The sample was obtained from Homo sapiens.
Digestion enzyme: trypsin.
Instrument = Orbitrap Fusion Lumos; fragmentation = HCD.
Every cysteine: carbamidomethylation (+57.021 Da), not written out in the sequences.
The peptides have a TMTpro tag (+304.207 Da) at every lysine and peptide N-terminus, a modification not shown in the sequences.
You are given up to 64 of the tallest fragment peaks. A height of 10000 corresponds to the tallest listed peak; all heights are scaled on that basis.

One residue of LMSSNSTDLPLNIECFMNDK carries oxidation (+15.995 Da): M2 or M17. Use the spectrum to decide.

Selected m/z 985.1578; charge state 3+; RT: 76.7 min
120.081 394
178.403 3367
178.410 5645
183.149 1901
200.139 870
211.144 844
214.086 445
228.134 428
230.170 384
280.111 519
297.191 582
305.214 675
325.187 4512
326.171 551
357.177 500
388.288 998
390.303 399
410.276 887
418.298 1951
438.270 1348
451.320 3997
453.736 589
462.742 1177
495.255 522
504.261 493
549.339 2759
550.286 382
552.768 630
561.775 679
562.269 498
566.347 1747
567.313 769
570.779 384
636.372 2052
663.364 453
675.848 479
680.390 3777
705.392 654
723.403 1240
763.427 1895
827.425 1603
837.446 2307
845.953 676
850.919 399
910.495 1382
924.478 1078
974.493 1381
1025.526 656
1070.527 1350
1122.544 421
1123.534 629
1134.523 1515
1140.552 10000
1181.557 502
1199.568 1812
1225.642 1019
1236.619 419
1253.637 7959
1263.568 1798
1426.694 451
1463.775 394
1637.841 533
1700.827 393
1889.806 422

The modification is assigned to M17: LMSSNSTDLPLNIECFM(+15.99)NDK. The modification must be on M17, not on M2, to fit b2 at 549.339, b8 at 1140.552 and b9 at 1253.637.

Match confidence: 0.99
Matched peaks: b8 at 1140.552, b9 at 1253.637, internal PLN at 325.187, y1 at 451.320, y3 at 680.390, b2 at 549.339, b5 at 837.446, b3 at 636.372, b1 at 418.298, internal LP-28 at 183.149, y4-64 at 763.427, y7-64 at 1199.568, y7 at 1263.568, y2 at 566.347, y4 at 827.425, y6 at 1134.523, y5-64 at 910.495, y5 at 974.493, y6-64 at 1070.527, internal LPLN at 438.270, b4 at 723.403, b6 at 924.478, a9 at 1225.642, internal LN-28 at 200.139, internal LP at 211.144, internal PLNIE at 567.313, cleaved tag at 305.214, b7 at 1025.526, b4-18 at 705.392, b8-17 at 1123.534, internal DLP at 326.171, internal NIE at 357.177, y3-17 at 663.364, y9-64 at 1426.694, internal LN at 228.134, b8-18 at 1122.544, b9-17 at 1236.619, a1 at 390.303, y11^2 at 850.919, b11 at 1463.775, Imm-F at 120.081, y11 at 1700.827